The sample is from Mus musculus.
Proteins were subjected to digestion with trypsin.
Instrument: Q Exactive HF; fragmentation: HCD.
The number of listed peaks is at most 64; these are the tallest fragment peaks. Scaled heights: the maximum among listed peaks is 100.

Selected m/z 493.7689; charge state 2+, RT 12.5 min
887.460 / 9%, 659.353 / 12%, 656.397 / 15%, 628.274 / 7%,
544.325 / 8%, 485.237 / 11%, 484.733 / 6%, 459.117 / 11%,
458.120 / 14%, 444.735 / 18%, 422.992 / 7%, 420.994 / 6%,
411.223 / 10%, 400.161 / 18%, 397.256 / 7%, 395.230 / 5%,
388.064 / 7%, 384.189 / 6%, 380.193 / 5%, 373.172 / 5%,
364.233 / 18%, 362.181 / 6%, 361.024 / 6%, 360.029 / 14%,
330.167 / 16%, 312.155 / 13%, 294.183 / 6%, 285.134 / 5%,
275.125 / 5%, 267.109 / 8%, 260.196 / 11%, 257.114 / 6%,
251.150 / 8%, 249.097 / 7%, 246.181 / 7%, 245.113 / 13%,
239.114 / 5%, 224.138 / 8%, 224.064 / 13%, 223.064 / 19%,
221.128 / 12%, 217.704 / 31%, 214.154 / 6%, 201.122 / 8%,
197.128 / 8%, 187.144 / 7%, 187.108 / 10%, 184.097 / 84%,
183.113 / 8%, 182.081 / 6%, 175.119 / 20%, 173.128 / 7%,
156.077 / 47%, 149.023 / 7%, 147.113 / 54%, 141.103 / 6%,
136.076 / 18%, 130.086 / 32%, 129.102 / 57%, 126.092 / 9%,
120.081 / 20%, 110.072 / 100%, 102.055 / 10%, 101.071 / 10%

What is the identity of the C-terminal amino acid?
Lysine, K.

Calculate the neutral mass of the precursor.
985.523 Da, obtained as 2 × (m/z − 1.00728).

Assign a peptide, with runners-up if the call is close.
VK[Succinyl]DFHLK
ID confidence: confident

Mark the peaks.
147.113 y1, 260.196 y2, 397.256 y3, 544.325 y4, 659.353 y5, 887.460 y6, 129.102 y1-H2O, 130.086 y1-NH3, 400.161 internal-DFH, 628.274 internal-K[Succinyl]DFH, 110.072 H immonium, 120.081 F immonium

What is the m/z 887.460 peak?
Peak at m/z 887.460, assigned y6: the last 6 residues (KDFHLK), charge 1+.